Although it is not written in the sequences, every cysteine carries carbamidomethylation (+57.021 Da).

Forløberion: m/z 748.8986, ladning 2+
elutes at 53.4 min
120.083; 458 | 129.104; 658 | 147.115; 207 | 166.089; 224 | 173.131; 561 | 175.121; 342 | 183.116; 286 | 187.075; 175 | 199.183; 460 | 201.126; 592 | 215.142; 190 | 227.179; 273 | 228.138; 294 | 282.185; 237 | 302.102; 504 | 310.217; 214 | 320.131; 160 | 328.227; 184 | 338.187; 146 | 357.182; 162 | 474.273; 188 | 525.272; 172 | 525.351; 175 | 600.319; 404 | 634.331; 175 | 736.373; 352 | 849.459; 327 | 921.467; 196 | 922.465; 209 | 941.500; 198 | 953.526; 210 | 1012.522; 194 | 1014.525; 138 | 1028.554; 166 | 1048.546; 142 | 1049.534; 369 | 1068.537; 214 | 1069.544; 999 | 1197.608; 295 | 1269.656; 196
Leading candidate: VTVQGYIFDAEVR
Certainty: very strong, 99%
Elemental formula: C68H105N17O21
Theoretical neutral mass: 1495.7671 Da
Error: +10.4 ppm
Explained intensity: 45%
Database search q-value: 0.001
Organism: Brochothrix thermosphacta
Precursor neutral mass: 1495.783 Da
Peak identities:
120.083; 458 imm. F | 129.104; 658 ? | 147.115; 207 ? | 166.089; 224 ? | 173.131; 561 a2 | 175.121; 342 y1 | 183.116; 286 b2-H2O | 187.075; 175 int DA | 199.183; 460 ? | 201.126; 592 b2 | 215.142; 190 ? | 227.179; 273 ? | 228.138; 294 int VQ | 282.185; 237 b3-H2O | 302.102; 504 ? | 310.217; 214 ? | 320.131; 160 ? | 328.227; 184 ? | 338.187; 146 ? | 357.182; 162 ? | 474.273; 188 y4 | 525.272; 172 ? | 525.351; 175 ? | 600.319; 404 ? | 634.331; 175 ? | 736.373; 352 y6 | 849.459; 327 y7 | 921.467; 196 ? | 922.465; 209 ? | 941.500; 198 ? | 953.526; 210 ? | 1012.522; 194 y8 | 1014.525; 138 ? | 1028.554; 166 ? | 1048.546; 142 ? | 1049.534; 369 ? | 1068.537; 214 ? | 1069.544; 999 y9 | 1197.608; 295 y10 | 1269.656; 196 ?

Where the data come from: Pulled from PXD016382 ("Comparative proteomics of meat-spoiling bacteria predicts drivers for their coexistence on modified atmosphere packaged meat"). Recorded for this sample: material: bacterial cells; medium: meat simulation medium; time: exponential growth phase. Digest: trypsin. MS instrument: Q Exactive HF-X | fragmentation: HCD.